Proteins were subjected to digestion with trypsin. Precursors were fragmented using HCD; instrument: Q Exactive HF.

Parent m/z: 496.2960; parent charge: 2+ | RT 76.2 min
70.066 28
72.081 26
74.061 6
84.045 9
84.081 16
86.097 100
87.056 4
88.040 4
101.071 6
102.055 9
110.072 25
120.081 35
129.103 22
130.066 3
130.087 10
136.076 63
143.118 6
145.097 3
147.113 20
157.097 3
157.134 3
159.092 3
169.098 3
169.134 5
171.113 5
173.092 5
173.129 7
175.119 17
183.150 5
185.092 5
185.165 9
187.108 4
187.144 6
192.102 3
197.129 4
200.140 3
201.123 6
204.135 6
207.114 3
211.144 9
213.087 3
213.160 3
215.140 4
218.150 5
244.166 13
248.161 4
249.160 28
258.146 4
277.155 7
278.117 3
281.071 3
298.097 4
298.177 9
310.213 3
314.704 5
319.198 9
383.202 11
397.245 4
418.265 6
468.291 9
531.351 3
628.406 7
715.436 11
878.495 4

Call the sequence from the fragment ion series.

Given a precursor m/z of 496.2960 and a charge of 2+, the neutral mass equals 990.577 Da.

y ladder, read from the C-terminal end, beginning with water plus a proton (19.018):
y1 147.113: +128.095 = K
y2 248.161: +101.048 = T
y3 319.198: +71.037 = A
y4 418.265: +99.067 = V
y5 531.351: +113.086 = L/I
y6 628.406: +97.055 = P
y7 715.436: +87.030 = S
y8 878.495: +163.059 = Y
From the last y ion to the whole peptide (MH+): 113.09 = L/I

Peptide: IYSPLVATK | calculated mass: 990.575 Da. The steps do not tell L from I, so the letters chosen there are not shown by the ladders.

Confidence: secure
Matched peaks:
m/z 147.113: y(1) +K
m/z 248.161: y(2) +T
m/z 319.198: y(3) +A
m/z 418.265: y(4) +V
m/z 531.351: y(5) +L
m/z 628.406: y(6) +P
m/z 314.704: y(6) 2+
m/z 715.436: y(7) +S
m/z 878.495: y(8) +Y
m/z 277.155: b(2) +IY
m/z 129.103: y(1)-H2O
m/z 130.087: y(1)-NH3
m/z 201.123: y(4)-NH3 2+
m/z 249.160: a(2)
m/z 143.118: internal-VA-CO
m/z 145.097: internal-AT-CO
m/z 157.097: internal-SP-CO
m/z 171.113: internal-VA
m/z 173.092: internal-AT
m/z 183.150: internal-PL-CO
m/z 185.092: internal-SP
m/z 185.165: internal-LV-CO
m/z 211.144: internal-PL
m/z 213.160: internal-LV
m/z 298.177: internal-SPL
m/z 310.213: internal-PLV
m/z 397.245: internal-SPLV
m/z 70.066: Imm-P
m/z 72.081: Imm-V
m/z 74.061: Imm-T
m/z 84.081: Imm-K-NH3
m/z 86.097: Imm-L/I
m/z 136.076: Imm-Y